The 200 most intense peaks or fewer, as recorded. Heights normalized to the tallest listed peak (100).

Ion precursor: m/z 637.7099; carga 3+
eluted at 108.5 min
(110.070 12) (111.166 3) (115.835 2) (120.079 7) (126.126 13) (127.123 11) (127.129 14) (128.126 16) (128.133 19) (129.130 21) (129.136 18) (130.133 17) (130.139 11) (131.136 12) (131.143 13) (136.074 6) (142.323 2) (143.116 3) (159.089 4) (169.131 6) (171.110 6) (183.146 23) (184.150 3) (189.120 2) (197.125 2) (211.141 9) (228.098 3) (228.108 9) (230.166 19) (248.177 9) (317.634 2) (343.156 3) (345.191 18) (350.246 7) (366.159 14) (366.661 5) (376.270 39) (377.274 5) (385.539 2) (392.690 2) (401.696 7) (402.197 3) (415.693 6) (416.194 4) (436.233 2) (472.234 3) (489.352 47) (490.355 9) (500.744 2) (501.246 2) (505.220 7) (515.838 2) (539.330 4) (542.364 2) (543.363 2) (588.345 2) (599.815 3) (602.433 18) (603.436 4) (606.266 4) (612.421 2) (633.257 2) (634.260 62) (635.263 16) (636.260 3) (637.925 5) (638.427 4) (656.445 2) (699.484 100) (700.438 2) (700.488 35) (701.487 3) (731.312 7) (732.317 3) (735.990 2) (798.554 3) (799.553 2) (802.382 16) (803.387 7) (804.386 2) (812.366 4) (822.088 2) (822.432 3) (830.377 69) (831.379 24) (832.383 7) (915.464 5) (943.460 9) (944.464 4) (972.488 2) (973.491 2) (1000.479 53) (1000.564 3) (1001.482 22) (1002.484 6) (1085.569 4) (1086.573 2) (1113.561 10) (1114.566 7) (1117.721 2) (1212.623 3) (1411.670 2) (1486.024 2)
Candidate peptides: {"(tmt)-N(deam)C(cam)EPVIGLVPILK(tmt)": "99%"}
Mods: a TMT 6/10/11-plex tag on the N-terminus, deamidation on N1, carbamidomethylation on C2 and a TMT 6/10/11-plex tag on K13; Molecular formula: C82[13C]8H153N17[15N]2O23S; Share of listed intensity explained: 84%; Bonds covered: 12 of 12; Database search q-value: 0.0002; Source protein: Small ribosomal subunit protein uS7m (Mrps7, Q80X85); Protein positions: 151-163; Organism: Mus musculus; Precursor neutral mass: 1910.108 Da
Peak annotations: 699.484 (y4); 830.377 (b5); 634.260 (b3); 1000.479 (b7); 489.352 (y2); 376.270 (y1); 700.488 (y4 isotope); 831.379 (b5 isotope); 183.146 (int(PI-CO)); 1001.482 (b7 isotope); 129.130 (reporter ion); 230.166 (intact tag); 128.133 (reporter ion); 345.191 (b1); 602.433 (y3); 129.136 (reporter ion); 130.133 (reporter ion); 635.263 (b3 isotope); 802.382 (a5); 128.126 (reporter ion); 127.129 (reporter ion); 131.143 (reporter ion); 126.126 (reporter ion); 131.136 (reporter ion); 130.139 (reporter ion); 127.123 (reporter ion); 1113.561 (b8); 943.460 (b6); 211.141 (int(PI)); 490.355 (y2 isotope); 803.387 (a5 isotope); 505.220 (b2); 1114.566 (b8 isotope); 832.383 (b5 2nd isotope); 350.246 (y4^2+); 731.312 (b4); 1002.484 (b7 2nd isotope); 171.110 (int(IG)); 169.131 (int(PV-CO)); 377.274 (y1 isotope); 915.464 (a6); 1085.569 (a8); 603.436 (y3 isotope); 944.464 (b6 isotope); 812.366 (b5-H2O); 606.266 (a3); 798.554 (y5); 184.150 (int(PI-CO) isotope); 636.260 (b3 2nd isotope); 143.116 (int(IG-CO)); 701.487 (y4 2nd isotope); 732.317 (b4 isotope); 1212.623 (b9); 804.386 (a5 2nd isotope); 799.553 (y5 isotope); 197.125 (int(PV)); 972.488 (a7); 1086.573 (a8 isotope); 973.491 (a7 isotope)

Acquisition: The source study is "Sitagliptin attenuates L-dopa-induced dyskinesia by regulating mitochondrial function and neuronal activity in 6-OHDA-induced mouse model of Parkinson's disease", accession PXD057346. The sample under study is from Mus musculus. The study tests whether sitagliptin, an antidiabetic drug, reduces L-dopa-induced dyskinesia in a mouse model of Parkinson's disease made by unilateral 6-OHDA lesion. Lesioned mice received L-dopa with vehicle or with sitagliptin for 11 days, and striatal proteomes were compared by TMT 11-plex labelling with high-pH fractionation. Sample conditions: run type: fraction series; material: striatum; mixed conditions: vehicle + L-dopa and sitagliptin + L-dopa; fraction: fraction 09. Digest: trypsin. The instrument was Orbitrap Exploris 240, and the fragmentation method was HCD.